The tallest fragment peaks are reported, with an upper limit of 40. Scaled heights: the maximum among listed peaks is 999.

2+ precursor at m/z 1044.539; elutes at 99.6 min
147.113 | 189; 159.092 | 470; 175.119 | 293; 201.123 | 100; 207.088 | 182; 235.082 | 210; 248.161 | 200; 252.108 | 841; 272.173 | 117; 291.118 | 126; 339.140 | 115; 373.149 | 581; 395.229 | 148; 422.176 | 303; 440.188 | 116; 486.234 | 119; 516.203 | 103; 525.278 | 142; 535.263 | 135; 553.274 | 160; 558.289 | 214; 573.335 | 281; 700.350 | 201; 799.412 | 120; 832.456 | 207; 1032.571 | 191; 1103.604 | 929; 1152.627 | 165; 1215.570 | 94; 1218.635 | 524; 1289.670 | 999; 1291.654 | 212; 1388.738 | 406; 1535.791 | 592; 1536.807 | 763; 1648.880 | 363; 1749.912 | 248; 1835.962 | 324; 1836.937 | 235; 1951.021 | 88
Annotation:
y1 175.12
int(SI) 201.12
b2-17 235.08
b2 252.11
b3 339.14
b4-18 422.18
b4 440.19
a5 525.28
b5-18 535.26
b5 553.27
y5 573.34
b6 700.35
b7 799.41
y8 832.46
y10 1032.57
y11 1103.60
y12 1218.64
y13 1289.67
y14 1388.74
y15 1535.79
y15 isotope 1536.81
y16 1648.88
y17 1749.91
y19 1951.02
Hits:
1) HNSTIFVADASISATPTVTR	0.99
Chemical formula: C90H146N26O31; Theoretical neutral mass: 2087.0647 Da; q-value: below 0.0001; Protein: Actin-related protein 2/3 complex subunit (A0A5K4F1Q8); Organism: Schistosoma mansoni; Precursor neutral mass: 2087.063 Da; Residues the ladder does not order: S11-I12, S13-T15, P16-T19

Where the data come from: Material from Schistosoma mansoni was analysed. Sample conditions: material: male head; time: adult, 45 days after mouse infection; sex: male. The peptides result from digestion with trypsin.